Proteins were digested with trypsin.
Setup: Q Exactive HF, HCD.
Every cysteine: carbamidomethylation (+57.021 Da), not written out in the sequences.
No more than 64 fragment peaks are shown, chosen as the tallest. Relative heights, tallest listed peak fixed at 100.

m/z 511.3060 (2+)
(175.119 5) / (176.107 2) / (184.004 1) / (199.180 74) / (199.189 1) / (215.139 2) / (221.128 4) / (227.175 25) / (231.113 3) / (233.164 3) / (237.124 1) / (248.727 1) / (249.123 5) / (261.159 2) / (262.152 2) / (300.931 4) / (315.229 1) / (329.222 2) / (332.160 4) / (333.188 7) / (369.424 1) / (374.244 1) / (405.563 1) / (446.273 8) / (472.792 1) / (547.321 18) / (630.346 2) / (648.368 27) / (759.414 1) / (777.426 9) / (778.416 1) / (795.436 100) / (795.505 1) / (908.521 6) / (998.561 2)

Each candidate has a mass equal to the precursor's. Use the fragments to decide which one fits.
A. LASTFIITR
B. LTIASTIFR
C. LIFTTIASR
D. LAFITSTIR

C - LIFTTIASR.

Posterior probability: 99%
Fragment ions: y1 at 175.12, a2 at 199.18, int TI at 215.14, int FT-28 at 221.13, b2 at 227.18, int FT-18 at 231.11, int IF-28 at 233.16, int FT at 249.12, int IF at 261.16, y2 at 262.15, y3 at 333.19, b3 at 374.24, y4 at 446.27, y5 at 547.32, y6 at 648.37, y7-18 at 777.43, y7-17 at 778.42, y7 at 795.44, y8 at 908.52